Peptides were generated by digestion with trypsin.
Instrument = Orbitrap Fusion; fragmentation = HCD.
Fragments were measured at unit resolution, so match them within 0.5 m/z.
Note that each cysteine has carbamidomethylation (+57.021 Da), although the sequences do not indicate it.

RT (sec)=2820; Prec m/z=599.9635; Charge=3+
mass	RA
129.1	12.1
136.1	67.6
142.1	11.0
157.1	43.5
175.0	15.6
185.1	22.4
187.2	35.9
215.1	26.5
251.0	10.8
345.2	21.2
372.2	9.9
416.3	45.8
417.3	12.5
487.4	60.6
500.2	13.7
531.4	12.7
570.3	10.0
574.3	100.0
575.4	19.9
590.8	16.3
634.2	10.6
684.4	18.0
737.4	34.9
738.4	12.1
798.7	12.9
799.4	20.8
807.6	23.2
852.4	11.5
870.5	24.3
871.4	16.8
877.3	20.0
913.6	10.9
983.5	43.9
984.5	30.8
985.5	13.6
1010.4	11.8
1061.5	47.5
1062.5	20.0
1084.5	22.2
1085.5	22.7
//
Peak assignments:
* 175.0 = y1
* 345.2 = y3
* 416.3 = y4
* 487.4 = y5
* 574.3 = y6
* 737.4 = y7
* 852.4 = y8
* 500.2 = y9^2+
* 807.6 = y15^2+
* 185.1 = b2
* 684.4 = b7
* 799.4 = b8
* 1061.5 = b10
* 531.4 = b10^2+
* 157.1 = y1-H2O or a2
* 136.1 = imm Y
* 417.3 = y4 M+1
* 575.4 = y6 M+1
* 738.4 = y7 M+1
* 1062.5 = b10 M+1
Top candidate: ALNEKGADFDYSAAAVR
Confidence in the match: 99%
Modifications: none | Chemical formula: C78H120N22O27 | Calculated mass: 1796.8693 Da | Matched intensity: 63% | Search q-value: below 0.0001 | Precursor neutral mass: 1796.869 Da | Order taken from the database: A1-L2, N3-A7, A15-V16